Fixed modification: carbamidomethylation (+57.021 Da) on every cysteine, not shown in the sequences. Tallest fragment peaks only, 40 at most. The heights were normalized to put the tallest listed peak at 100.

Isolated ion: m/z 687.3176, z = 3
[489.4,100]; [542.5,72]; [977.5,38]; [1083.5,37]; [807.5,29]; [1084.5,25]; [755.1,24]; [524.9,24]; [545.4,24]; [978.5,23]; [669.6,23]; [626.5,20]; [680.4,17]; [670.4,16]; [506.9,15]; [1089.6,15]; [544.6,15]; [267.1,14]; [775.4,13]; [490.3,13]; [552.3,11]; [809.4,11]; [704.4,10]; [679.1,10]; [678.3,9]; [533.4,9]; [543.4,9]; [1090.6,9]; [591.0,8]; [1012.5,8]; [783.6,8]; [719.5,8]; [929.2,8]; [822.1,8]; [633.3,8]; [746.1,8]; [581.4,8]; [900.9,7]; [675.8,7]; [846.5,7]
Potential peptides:
1. GAEDRPADAEAPAEGAGSFGGK 99%
Modified residues: none; Monoisotopic mass: 2058.9243 Da; Mass error: +3.2 ppm; Intensity explained: 66%; Cleavages seen: 10 of 21; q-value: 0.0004; Measured neutral mass: 2058.931 Da; Order not shown by the fragments: G1-E10, S18-F19, G21-K22
Annotated peaks:
y11²⁺ 489.4
b10²⁺ 506.9
y12²⁺ 524.9
b11-H2O²⁺ 533.4
b11²⁺ 542.5
y6 552.3
b12²⁺ 591.0
b13²⁺ 626.5
y8 680.4
b15²⁺ 719.5
b16-H2O²⁺ 746.1
b16²⁺ 755.1
b17²⁺ 783.6
y9 809.4
b19²⁺ 900.9
b20²⁺ 929.2
y11 977.5
y11 M+1 978.5
b10 1012.5
b11 1083.5
b11 M+1 1084.5

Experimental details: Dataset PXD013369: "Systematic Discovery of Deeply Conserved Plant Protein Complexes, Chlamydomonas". The biological material was derived from Chlamydomonas reinhardtii. Sample conditions: run type: fraction series; strain: UTEX 2337 (cell wall-less); material: whole cells; extract: nuclear extract (CelLytic PN kit); method: size exclusion fractionation (BioSep-SEC-s4000), Orbitrap Fusion; fraction: 27. The proteins were cleaved with trypsin. The fragment scans are low resolution (about ±0.5 m/z).